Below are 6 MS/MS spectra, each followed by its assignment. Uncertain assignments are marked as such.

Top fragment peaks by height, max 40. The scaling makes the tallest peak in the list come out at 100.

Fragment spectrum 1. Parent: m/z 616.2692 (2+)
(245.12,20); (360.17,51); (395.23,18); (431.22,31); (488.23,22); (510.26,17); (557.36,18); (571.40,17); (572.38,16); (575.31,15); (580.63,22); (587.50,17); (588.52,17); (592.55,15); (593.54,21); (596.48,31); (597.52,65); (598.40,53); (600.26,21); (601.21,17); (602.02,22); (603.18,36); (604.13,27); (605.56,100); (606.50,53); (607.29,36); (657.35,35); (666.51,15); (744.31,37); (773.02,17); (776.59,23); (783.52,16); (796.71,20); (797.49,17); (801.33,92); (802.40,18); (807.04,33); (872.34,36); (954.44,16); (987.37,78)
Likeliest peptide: [+26.0157]-FADAGSFDYGR
Match probability: 85%
Annotated peaks:
m/z 245.12: b2+
m/z 360.17: b3+
m/z 395.23: y3+
m/z 431.22: b4+
m/z 488.23: b5+
m/z 510.26: y4+
m/z 575.31: b6+
m/z 657.35: y5+
m/z 744.31: y6+
m/z 801.33: y7+
m/z 802.40: y7+ 13C
m/z 872.34: y8+
m/z 987.37: y9+

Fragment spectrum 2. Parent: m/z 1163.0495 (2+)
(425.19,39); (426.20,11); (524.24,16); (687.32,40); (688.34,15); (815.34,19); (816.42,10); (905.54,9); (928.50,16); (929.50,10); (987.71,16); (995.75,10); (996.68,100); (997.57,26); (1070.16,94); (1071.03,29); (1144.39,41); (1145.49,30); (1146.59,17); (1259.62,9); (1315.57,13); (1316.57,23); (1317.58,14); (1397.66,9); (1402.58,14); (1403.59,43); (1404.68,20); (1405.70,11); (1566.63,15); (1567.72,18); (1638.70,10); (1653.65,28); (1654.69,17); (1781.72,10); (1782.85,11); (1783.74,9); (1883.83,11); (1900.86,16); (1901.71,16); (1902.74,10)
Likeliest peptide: SVFPIQSYSGN[+0.9840]SELQYVSYR
Match probability: 90%
Annotated peaks:
m/z 425.19: y3+
m/z 426.20: y3+ 13C
m/z 524.24: y4+
m/z 687.32: y5+
m/z 688.34: y5+ 13C
m/z 815.34: y6+
m/z 816.42: y6+ 13C
m/z 905.54: b8-NH3+
m/z 928.50: y7+
m/z 929.50: y7+ 13C
m/z 996.68: y17++
m/z 1070.16: y18++
m/z 1144.39: y9+
m/z 1145.49: y9+ 13C
m/z 1259.62: y10+
m/z 1316.57: y11+
m/z 1317.58: y11+ 13C
m/z 1397.66: b13+
m/z 1403.59: y12+
m/z 1404.68: y12+ 13C
m/z 1566.63: y13+
m/z 1567.72: y13+ 13C
m/z 1638.70: b15+
m/z 1653.65: y14+
m/z 1654.69: y14+ 13C
m/z 1781.72: y15+
m/z 1782.85: y15+ 13C
m/z 1883.83: b17-NH3+
m/z 1900.86: b17+
m/z 1901.71: b17+ 13C

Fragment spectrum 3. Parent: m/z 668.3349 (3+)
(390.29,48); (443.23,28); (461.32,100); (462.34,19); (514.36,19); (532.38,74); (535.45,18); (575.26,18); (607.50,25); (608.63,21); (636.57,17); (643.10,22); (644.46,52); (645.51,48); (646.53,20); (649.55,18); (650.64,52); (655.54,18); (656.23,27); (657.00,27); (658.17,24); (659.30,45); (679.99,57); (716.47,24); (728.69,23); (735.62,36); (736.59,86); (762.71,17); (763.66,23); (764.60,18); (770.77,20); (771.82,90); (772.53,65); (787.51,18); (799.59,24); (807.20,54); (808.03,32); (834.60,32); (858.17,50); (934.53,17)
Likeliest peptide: H[+15.9949]YPLEADNIFAAIAATNR
Match probability: 35%
Other possibilities: HYP[+15.9949]LEADNIFAAIAATNR (35%)
The site of the modification is ambiguous.
Annotated peaks for the leading candidate:
m/z 390.29: y3+
m/z 461.32: y4+
m/z 462.34: y4+ 13C
m/z 514.36: y5-H2O+
m/z 532.38: y5+
m/z 535.45: b9++
m/z 644.46: b11++
m/z 656.23: b5+
m/z 679.99: b12++
m/z 716.47: y7+
m/z 736.59: b13++
m/z 771.82: b14++
m/z 787.51: y8+
m/z 858.17: b16++
m/z 934.53: y9+

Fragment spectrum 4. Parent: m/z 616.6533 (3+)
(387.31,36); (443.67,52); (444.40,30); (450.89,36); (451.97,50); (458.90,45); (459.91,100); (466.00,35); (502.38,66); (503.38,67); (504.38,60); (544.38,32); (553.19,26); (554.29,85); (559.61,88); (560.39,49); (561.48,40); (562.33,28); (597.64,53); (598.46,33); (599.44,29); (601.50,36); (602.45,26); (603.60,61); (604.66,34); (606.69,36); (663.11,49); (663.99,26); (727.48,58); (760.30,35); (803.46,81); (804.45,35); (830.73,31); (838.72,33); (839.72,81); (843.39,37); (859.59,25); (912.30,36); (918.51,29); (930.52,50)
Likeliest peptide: VAPYLGELSPW[+31.9898]VDTLR
Match probability: 90%
Annotated peaks:
m/z 466.00: b9++
m/z 503.38: y8++
m/z 544.38: b5+
m/z 601.50: b6+
m/z 603.60: y5+
m/z 839.72: y14++
m/z 918.51: y7+
m/z 930.52: b9+

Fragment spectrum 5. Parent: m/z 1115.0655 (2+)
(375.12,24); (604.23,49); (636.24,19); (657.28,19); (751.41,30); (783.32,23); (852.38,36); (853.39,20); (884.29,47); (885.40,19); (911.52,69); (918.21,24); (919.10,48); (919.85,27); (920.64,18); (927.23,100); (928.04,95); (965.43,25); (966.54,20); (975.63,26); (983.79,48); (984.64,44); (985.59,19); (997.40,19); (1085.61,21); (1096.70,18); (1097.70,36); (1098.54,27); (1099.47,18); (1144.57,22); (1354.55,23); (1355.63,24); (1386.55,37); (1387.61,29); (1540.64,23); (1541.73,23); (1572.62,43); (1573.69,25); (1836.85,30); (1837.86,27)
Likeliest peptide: YVLPLASVNQFLTFGGEW[+31.9898]R
Match probability: 80%
Annotated peaks:
m/z 375.12: y2-H2O+
m/z 636.24: y5+
m/z 657.28: b6+
m/z 783.32: y6+
m/z 884.29: y7+
m/z 885.40: y7+ 13C
m/z 927.23: y16++
m/z 983.79: y17++
m/z 997.40: y8+
m/z 1085.61: b10+
m/z 1144.57: y9+
m/z 1386.55: y11+
m/z 1387.61: y11+ 13C
m/z 1572.62: y13+
m/z 1573.69: y13+ 13C
m/z 1836.85: b17+
m/z 1837.86: b17+ 13C

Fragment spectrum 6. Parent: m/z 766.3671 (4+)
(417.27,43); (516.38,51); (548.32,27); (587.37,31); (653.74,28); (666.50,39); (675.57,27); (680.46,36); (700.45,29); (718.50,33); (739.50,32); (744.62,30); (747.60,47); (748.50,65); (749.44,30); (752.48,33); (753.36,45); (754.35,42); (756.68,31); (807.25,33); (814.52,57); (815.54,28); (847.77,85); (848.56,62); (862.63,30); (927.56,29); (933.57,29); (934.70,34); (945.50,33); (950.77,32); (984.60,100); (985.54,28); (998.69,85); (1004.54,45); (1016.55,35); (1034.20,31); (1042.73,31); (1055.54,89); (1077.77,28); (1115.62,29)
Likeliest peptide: TGKPIFYTSADSVFQIAC[+57.0215]HEETFGLDK at M+1
Match probability: 65%
Annotated peaks:
m/z 653.74: y11++
m/z 675.57: b13-H2O++
m/z 680.46: y6+
m/z 752.48: y20+++
m/z 847.77: y14++
m/z 998.69: y17++
m/z 1034.20: y18++
m/z 1077.77: y19++

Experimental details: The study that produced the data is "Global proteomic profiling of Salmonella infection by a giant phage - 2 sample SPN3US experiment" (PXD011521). The enzyme used for digestion was trypsin. Note that the instrument was LTQ Orbitrap Velos. Fragment m/z values are accurate only to about 0.5.